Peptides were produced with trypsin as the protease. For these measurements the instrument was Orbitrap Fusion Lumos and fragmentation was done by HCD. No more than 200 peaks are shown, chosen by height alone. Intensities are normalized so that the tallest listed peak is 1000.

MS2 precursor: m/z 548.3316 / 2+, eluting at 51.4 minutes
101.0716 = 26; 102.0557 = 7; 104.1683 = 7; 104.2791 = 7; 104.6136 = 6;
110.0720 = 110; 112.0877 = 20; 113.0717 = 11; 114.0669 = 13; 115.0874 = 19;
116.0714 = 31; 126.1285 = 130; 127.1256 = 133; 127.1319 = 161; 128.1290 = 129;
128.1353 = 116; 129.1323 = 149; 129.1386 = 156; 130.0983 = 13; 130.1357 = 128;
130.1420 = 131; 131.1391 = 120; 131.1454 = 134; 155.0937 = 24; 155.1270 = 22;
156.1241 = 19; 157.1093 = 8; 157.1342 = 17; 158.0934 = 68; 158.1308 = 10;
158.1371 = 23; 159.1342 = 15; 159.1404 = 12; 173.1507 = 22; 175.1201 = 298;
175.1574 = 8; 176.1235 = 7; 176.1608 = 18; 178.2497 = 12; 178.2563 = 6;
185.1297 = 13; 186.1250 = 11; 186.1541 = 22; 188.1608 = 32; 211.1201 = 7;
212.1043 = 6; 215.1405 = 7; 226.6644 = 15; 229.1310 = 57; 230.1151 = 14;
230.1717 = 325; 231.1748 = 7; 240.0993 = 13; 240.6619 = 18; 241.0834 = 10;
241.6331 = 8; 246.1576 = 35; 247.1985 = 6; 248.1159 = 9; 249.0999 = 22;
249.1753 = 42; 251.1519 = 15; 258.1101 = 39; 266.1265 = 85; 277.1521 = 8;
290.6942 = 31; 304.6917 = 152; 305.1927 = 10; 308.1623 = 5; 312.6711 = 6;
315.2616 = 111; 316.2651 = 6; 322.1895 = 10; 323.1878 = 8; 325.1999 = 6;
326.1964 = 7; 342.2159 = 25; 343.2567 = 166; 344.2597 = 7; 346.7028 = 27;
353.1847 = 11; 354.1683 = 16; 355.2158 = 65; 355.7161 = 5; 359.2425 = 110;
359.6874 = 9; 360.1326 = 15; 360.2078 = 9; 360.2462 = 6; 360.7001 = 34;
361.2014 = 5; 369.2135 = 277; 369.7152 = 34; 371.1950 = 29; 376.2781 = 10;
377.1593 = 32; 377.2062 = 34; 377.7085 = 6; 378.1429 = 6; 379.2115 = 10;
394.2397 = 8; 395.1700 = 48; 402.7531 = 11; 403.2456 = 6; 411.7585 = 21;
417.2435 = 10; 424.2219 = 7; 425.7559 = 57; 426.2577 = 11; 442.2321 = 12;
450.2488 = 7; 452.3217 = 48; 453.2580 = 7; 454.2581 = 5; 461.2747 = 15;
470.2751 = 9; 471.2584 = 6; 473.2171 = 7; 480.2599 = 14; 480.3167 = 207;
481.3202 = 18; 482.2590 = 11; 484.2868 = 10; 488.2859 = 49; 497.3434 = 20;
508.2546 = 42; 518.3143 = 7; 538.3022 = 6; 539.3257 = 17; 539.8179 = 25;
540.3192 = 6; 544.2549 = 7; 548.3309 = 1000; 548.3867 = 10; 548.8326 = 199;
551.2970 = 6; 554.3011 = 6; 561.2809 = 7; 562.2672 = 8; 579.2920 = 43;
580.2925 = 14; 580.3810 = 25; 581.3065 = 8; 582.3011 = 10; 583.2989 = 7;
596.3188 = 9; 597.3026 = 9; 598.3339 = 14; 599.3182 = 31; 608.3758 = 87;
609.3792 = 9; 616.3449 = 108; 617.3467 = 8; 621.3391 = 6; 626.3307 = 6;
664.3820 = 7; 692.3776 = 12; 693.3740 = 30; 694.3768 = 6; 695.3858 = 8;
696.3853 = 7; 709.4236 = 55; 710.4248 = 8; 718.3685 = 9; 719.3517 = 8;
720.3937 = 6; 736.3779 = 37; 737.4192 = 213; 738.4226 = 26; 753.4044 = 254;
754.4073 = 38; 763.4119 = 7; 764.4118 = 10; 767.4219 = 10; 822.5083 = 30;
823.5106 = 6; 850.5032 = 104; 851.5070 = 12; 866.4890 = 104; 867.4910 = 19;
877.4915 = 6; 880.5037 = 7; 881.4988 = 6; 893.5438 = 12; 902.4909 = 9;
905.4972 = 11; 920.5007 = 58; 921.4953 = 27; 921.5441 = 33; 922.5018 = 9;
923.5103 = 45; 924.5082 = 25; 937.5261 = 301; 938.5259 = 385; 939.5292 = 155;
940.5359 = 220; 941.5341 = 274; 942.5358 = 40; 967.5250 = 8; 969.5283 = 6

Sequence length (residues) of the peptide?
Residue count: 7.

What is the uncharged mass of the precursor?
A neutral mass of 1094.649 Da follows from (m/z − 1.00728) × 2.

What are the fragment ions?
175.1201 [y1]; 246.1576 [y2]; 359.2425 [y3]; 488.2859 [y4]; 616.3449 [y5]; 753.4044 [y6]; 377.2062 [y6^2+]; 343.2567 [b1]; 480.3167 [b2]; 608.3758 [b3]; 737.4192 [b4]; 369.2135 [b4^2+]; 850.5032 [b5]; 425.7559 [b5^2+]; 921.5441 [b6]; 461.2747 [b6^2+]; 157.1093 [y1-H2O]; 158.0934 [y1-NH3]; 229.1310 [y2-NH3]; 342.2159 [y3-NH3]; 470.2751 [y4-H2O]; 471.2584 [y4-NH3]; 598.3339 [y5-H2O]; 599.3182 [y5-NH3]; 736.3779 [y6-NH3]; 720.3937 [b4-NH3]; 360.2078 [b4-H2O^2+]; 360.7001 [b4-NH3^2+]; 417.2435 [b5-NH3^2+]; 315.2616 [a1]; 452.3217 [a2]; 580.3810 [a3]; 709.4236 [a4]; 822.5083 [a5]; 893.5438 [a6]; 539.3257 [p-H2O^2+]; 539.8179 [p-NH3^2+]; 548.3309 [p^2+]; 157.1342 [internal LA-CO]; 185.1297 [internal LA]; 230.1151 [internal QE-CO]; 240.0993 [internal QE-H2O]; 258.1101 [internal QE]; 266.1265 [internal HQ]; 353.1847 [internal QEL-H2O]; 371.1950 [internal QEL]; 377.1593 [internal HQE-H2O]; 395.1700 [internal HQE]; 442.2321 [internal QELA]; 508.2546 [internal HQEL]; 101.0716 [immonium Q]; 102.0557 [immonium E]; 110.0720 [immonium H]; 112.0877 [immonium R-NH3]; 230.1717 [cleaved tag]; 126.1285 [reporter]; 127.1256 [reporter]; 127.1319 [reporter]; 128.1290 [reporter]; 128.1353 [reporter]; 129.1323 [reporter]; 129.1386 [reporter]; 130.1357 [reporter]; 130.1420 [reporter]; 131.1391 [reporter]; 131.1454 [reporter]; 176.1235 [y1 isotope]; 231.1748 [cleaved tag isotope]; 316.2651 [a1 isotope]; 344.2597 [b1 isotope]; 361.2014 [b4-NH3^2+ isotope]; 369.7152 [b4^2+ isotope]; 377.7085 [y6^2+ isotope]; 426.2577 [b5^2+ isotope]; 481.3202 [b2 isotope]; 540.3192 [p-NH3^2+ isotope]; 548.8326 [p^2+ isotope]; 609.3792 [b3 isotope]; 617.3467 [y5 isotope]; 710.4248 [a4 isotope]; 738.4226 [b4 isotope]; 754.4073 [y6 isotope]; 823.5106 [a5 isotope]; 851.5070 [b5 isotope]

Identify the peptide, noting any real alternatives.
(tmt)-LHQELAR, 99%

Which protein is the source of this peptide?
ATP synthase subunit delta (atpH, B8FZ37), residues 125 to 131.